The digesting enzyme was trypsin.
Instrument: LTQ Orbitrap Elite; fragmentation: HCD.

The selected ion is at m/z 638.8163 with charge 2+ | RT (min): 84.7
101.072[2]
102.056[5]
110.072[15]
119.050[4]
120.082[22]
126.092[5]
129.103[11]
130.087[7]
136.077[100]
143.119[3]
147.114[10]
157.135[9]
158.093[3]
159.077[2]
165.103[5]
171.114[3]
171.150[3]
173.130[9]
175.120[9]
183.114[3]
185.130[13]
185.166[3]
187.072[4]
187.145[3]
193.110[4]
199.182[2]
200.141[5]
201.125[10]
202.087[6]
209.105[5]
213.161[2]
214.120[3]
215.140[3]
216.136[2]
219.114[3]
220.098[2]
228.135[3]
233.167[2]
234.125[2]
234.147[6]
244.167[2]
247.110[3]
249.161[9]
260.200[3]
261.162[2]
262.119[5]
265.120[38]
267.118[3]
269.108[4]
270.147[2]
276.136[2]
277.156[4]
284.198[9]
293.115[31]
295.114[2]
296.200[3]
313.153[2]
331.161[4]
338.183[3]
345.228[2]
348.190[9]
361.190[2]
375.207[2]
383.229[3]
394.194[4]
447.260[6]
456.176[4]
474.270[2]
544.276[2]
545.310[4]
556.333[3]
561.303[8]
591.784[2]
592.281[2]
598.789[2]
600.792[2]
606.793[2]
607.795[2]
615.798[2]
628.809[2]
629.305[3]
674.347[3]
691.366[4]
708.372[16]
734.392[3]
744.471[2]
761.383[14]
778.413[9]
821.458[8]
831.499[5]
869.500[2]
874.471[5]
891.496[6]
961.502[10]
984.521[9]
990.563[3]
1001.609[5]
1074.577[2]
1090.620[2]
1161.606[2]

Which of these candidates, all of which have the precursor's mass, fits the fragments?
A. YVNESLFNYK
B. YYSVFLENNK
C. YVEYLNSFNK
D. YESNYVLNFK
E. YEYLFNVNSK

E
Count the b and y ions that match: 1 for A, 1 for B, 1 for C, 3 for D and 10 for E.

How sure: very strong, 99%
Marked peaks: 147.114 [y1+ +K]; 234.147 [y2+ +S]; 348.190 [y3+ +N]; 447.260 [y4+ +V]; 561.303 [y5+ +N]; 708.372 [y6+ +F]; 821.458 [y7+ +L]; 984.521 [y8+ +Y]; 293.115 [b2+ +YE]; 456.176 [b3+ +Y]; 129.103 [y1-H2O+]; 130.087 [y1-NH3+]; 216.136 [y2-H2O+]; 331.161 [y3-NH3+]; 544.276 [y5-NH3+]; 265.120 [a2+]; 214.120 [int NV]; 233.167 [int LF-CO]; 234.125 [int FN-CO]; 249.161 [int YL-CO]; 261.162 [int LF]; 262.119 [int FN]; 277.156 [int YL]; 361.190 [int FNV]; 375.207 [int LFN]; 102.056 [immonium E]; 120.082 [immonium F]; 136.077 [immonium Y]